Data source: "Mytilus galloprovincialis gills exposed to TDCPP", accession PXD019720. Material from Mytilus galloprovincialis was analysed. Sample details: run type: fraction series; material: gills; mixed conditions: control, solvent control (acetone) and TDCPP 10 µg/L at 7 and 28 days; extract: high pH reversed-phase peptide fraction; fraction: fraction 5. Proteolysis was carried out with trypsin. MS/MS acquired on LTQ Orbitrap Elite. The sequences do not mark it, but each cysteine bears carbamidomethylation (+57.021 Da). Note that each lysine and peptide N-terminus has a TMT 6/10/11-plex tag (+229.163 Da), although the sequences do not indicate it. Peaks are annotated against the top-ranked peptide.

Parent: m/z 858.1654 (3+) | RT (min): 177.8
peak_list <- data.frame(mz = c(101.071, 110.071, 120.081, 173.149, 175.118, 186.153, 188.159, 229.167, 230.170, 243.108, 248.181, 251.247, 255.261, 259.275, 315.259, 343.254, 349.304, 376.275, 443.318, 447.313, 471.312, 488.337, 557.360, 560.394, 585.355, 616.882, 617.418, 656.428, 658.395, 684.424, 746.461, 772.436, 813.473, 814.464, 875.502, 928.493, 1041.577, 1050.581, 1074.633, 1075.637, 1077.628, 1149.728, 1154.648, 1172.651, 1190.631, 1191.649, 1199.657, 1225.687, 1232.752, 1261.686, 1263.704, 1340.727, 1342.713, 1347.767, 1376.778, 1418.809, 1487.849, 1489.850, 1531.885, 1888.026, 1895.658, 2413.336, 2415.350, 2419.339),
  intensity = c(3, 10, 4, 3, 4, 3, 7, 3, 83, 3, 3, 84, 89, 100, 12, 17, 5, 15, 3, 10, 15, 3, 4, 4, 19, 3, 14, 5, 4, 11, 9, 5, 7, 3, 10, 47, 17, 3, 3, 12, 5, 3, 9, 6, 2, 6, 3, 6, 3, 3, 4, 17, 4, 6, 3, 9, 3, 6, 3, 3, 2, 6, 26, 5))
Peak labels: y1 +K (376.275), y2 +A (447.313), y3 +L (560.394), y4 +G (617.418), y5 +E (746.461), y6 +E (875.502), y7 +K (1232.752), y7²⁺ (616.882), b1 +L (343.254), b2 +Q (471.312), b3 +N (585.355), b4 +V (684.424), b5 +E (813.473), b6 +D (928.493), b7 +I (1041.577), b9 +LA (1225.687), b10 +D (1340.727), a1 (315.259), a2 (443.318), a3 (557.360), a4 (656.428), immonium Q (101.071), cleaved tag (230.170)
Rank 1: LQNVEDILADKEEGLAK
Match probability: 99%
Elemental formula: C105[13C]12H197N24[15N]3O36
Theoretical neutral mass: 2571.4728 Da
Matched intensity: 42%
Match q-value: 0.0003
Residues whose order the peaks leave open: L8-A9